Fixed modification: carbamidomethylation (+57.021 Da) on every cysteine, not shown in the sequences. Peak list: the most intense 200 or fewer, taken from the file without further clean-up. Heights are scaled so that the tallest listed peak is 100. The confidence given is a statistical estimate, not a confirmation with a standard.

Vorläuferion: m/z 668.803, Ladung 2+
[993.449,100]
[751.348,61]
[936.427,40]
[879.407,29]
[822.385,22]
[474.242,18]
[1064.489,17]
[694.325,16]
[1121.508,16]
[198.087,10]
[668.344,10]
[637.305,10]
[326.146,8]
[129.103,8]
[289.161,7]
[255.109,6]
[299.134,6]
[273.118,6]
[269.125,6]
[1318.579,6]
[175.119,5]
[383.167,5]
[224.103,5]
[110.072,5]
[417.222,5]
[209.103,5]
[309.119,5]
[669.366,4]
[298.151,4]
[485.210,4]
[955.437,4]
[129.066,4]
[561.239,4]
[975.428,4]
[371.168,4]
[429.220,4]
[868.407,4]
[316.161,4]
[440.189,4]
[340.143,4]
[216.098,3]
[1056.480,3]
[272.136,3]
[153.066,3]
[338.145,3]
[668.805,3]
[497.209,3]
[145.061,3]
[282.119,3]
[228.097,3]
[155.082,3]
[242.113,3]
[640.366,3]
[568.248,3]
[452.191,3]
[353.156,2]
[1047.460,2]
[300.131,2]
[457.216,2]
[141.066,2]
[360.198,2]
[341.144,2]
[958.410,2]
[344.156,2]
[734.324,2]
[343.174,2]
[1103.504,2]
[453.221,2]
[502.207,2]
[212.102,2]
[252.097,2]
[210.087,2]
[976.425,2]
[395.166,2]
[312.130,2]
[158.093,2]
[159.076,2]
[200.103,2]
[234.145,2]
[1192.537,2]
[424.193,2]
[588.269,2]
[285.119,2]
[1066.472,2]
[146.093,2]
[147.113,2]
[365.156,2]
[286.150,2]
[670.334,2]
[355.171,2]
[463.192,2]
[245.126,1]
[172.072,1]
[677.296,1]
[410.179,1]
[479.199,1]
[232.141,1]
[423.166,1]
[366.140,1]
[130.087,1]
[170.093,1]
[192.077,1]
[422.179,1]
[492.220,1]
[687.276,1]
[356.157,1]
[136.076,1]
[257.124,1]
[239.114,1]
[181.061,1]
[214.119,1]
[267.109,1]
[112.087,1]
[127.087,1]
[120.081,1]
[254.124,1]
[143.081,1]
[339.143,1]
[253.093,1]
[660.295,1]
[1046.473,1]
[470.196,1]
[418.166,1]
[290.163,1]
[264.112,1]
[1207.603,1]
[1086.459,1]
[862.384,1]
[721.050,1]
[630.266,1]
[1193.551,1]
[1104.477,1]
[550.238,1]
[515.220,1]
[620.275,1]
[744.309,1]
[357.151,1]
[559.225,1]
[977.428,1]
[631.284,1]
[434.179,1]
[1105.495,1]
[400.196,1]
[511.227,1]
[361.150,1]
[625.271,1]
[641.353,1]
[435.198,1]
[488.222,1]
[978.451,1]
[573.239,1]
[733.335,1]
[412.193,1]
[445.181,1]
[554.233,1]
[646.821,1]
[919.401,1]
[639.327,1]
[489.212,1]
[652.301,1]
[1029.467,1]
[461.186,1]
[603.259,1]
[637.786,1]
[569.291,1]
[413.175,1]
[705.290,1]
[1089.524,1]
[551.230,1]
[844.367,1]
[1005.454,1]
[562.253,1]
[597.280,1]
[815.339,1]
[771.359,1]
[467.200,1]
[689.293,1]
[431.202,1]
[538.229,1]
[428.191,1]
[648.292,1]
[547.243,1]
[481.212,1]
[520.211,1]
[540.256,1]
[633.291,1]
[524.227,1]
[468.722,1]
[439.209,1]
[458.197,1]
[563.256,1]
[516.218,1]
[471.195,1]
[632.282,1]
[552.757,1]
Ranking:
#1 GSAGAGGGAGGYGGAGGR - 99%
Mods: none
Theoretical neutral mass: 1335.5916 Da
Matched intensity: 67%
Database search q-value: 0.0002
Source protein: Glycine-rich cell wall structural protein 1 isoform X4 (LOC552459, A0A7M7IIN2)
Taxon: Apis mellifera
Neutral mass: 1335.591 Da
Residues whose order the peaks leave open: G1-S2
Fragment assignments: 112.087: imm(R-NH3), 129.066: int AG, 136.076: imm(Y), 141.066: int SA-H2O, 145.061: b2+, 158.093: y1-NH3+, 159.076: int SA, 172.072: int GGG, 175.119: y1+, 198.087: b3-H2O+, 200.103: int AGA, 216.098: b3+, 232.141: y2+, 245.126: a4+, 255.109: b4-H2O+, 257.124: int AGAG, 272.136: y3-NH3+, 273.118: b4+, 289.161: y3+, 290.163: y3+ iso1, 316.161: a5+, 326.146: b5-H2O+, 343.174: y4-NH3+, 344.156: b5+, 360.198: y4+, 383.167: b6-H2O+, 400.196: y5-NH3+, 417.222: y5+, 440.189: b7-H2O+, 457.216: y6-NH3+, 458.197: b7+, 468.722: y12++, 474.242: y6+, 497.209: b8-H2O+, 515.220: b8+, 568.248: b9-H2O+, 620.275: y7-NH3+, 625.271: b10-H2O+, 631.284: y17-H2O++, 637.305: y7+, 660.295: precursor-NH3++, 668.805: precursor++, 677.296: y8-NH3+, 694.325: y8+, 734.324: y9-NH3+, 751.348: y9+, 822.385: y10+, 862.384: y11-NH3+, 879.407: y11+, 919.401: y12-NH3+, 936.427: y12+, 993.449: y13+, 1047.460: y14-NH3+, 1064.489: y14+, 1104.477: y15-NH3+, 1121.508: y15+, 1192.537: y16+, 1193.551: y16+ iso1

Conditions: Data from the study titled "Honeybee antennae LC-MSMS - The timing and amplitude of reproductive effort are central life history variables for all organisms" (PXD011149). The analysed material came from Apis mellifera. The digesting enzyme was trypsin. Source instrument: Q Exactive.